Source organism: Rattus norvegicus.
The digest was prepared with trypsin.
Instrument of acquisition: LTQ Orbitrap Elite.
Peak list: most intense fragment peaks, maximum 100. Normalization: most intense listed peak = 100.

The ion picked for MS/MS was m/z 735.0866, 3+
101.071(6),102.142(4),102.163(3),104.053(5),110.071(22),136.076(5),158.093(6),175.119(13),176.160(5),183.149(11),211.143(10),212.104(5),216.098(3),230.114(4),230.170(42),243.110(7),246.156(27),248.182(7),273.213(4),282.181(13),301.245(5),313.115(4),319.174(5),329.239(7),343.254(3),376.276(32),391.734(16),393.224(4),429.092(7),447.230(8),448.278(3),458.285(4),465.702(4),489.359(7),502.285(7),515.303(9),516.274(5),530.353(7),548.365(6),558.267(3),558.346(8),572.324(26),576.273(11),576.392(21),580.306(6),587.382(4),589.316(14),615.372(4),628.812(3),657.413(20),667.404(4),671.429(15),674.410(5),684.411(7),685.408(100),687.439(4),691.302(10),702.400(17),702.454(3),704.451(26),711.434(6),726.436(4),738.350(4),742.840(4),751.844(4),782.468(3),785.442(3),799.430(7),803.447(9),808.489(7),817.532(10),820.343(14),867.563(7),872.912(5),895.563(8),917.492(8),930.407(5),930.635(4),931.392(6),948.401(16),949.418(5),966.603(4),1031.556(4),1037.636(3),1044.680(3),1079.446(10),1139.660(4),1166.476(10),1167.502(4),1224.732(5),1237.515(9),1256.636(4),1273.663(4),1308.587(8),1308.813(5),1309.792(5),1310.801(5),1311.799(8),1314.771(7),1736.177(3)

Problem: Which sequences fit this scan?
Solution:
  [TMT6plex]-SNASLTNNQNLIQSLK[TMT6plex]: 99%

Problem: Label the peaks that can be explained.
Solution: cleaved tag at 230.17 | y1+ at 376.28 | y4+ at 704.45 | y3+ at 576.39 | b5+ at 702.40 | b4+ at 589.32 | y5+ at 817.53 | b6+ at 803.45 | b7+ at 917.49 | y2+ at 489.36 | b3+ at 502.29 | Q immonium at 101.07 | b6-H2O+ at 785.44

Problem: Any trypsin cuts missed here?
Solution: There are none.

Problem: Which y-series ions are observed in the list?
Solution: y1, y2, y3, y4 and y5.

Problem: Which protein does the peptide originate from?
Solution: Nucleoprotein TPR (Tpr, F1MA98), residues 1385 to 1400.

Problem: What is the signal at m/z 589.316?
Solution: m/z 589.316 = b4+; the first 4 residues (SNAS), charge 1+.